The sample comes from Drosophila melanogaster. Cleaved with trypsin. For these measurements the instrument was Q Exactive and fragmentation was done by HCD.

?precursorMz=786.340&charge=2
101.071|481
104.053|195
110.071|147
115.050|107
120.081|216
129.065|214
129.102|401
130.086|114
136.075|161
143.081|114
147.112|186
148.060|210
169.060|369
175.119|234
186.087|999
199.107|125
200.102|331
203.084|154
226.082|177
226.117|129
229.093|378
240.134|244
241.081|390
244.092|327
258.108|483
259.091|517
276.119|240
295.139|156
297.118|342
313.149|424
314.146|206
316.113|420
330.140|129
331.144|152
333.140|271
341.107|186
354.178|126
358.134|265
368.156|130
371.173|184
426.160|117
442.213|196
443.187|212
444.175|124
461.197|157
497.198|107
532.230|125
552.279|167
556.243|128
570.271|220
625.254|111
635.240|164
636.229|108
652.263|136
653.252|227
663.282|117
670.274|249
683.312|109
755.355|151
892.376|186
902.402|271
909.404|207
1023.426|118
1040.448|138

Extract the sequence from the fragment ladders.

Precursor at m/z 786.340 and 2+, hence neutral mass 1570.665 Da.

From a start of water plus a proton (19.018), the y ions read from the C-terminal end:
y1 148.060: +129.042 = E
y2 276.119: +128.059 = Q
y3 333.140: +57.021 = G
y4 461.197: +128.057 = Q
y5 532.230: +71.033 = A
y6 663.282: +131.052 = M
y 902.402: +239.120 = residues left unassigned
Step from the last y ion to MH+: 669.27 = residues left unassigned

b ions read from the N-terminal end; the starting point is a proton (1.007):
b 115.050: +114.043 = maybe N, or G + G
b 229.093: +114.043 = N
b 358.134: +129.041 = E
b 670.274: +312.140 = residues left unassigned
b 909.404: +239.130 = residues left unassigned
b 1040.448: +131.044 = M

Reading, N- to C-terminus: [gap 114.043]NE[gap 312.140][gap 239.130]MAQGQE (unresolved stretches are given as masses).

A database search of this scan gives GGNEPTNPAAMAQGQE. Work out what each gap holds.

Gap 114.043 -> GG (114.043)
Gap 312.140 -> PTN (312.143)
Gap 239.130 -> PAA (239.127)
Its calculated mass is 1570.668 Da, and the precursor gives 1570.665.

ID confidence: 99%
Identified fragments: 148.060 (y1); 276.119 (y2); 333.140 (y3); 461.197 (y4); 532.230 (y5); 663.282 (y6); 902.402 (y9); 115.050 (b2); 229.093 (b3); 358.134 (b4); 670.274 (b7); 909.404 (b10); 1040.448 (b11); 258.108 (y2-H2O); 259.091 (y2-NH3); 316.113 (y3-NH3); 443.187 (y4-H2O); 444.175 (y4-NH3); 341.107 (b4-NH3); 652.263 (b7-H2O); 653.252 (b7-NH3); 892.376 (b10-NH3); 1023.426 (b11-NH3); 330.140 (a4); 240.134 (int(PAA)); 295.139 (int(PTN-H2O)); 313.149 (int(PTN)); 314.146 (int(QGQ)); 331.144 (int(MAQ)); 354.178 (int(NPAA)); 371.173 (int(PAAM)); 442.213 (int(PAAMA)); 552.279 (int(PTNPAA)); 570.271 (int(PAAMAQ)); 101.071 (imm(Q)); 104.053 (imm(M))